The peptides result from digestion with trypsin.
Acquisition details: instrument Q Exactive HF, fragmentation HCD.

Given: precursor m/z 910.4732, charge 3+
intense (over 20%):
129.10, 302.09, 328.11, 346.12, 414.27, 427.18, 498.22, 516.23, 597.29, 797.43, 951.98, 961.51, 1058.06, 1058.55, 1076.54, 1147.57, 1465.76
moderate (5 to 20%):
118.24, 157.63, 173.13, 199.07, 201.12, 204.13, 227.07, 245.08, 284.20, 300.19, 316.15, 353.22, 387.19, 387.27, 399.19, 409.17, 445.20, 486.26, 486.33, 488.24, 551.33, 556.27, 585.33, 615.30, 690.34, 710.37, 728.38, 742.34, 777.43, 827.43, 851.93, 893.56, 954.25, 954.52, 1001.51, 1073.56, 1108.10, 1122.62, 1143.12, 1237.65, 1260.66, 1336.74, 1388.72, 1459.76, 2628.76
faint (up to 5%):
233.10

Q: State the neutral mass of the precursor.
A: 2728.398 Da = 3 × (m/z − 1.00728).

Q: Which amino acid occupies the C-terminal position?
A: K = lysine.

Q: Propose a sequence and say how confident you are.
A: EDTVAVLVSLGADAGALADPSPEHPLGK (99%)

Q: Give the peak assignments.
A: y1-H2O = 129.10, int TV-CO = 173.13, int TV = 201.12, y2 = 204.13, b2-H2O = 227.07, b2 = 245.08, int AVL = 284.20, y3-NH3 = 300.19, int DTV = 316.15, b3-H2O = 328.11, b3 = 346.12, int DTVA = 387.19, y4 = 414.27, b4-H2O = 427.18, b4 = 445.20, a5 = 488.24, b5-H2O = 498.22, b5 = 516.23, y5 = 551.33, b6-H2O = 597.29, b6 = 615.30, b7-H2O = 710.37, b7 = 728.38, y7 = 777.43, y18++ = 851.93, y20++ = 951.98, y9 = 961.51, y21++ = 1001.51, y22++ = 1058.06, y10 = 1076.54, y24++ = 1143.12, y11 = 1147.57, y12 = 1260.66, y14 = 1388.72, y15 = 1459.76

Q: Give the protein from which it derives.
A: Calmodulin-binding transcription activator 2 (CAMTA2, Q6NPP4), residues 708 to 735 (other genes whose proteins hold it: 2).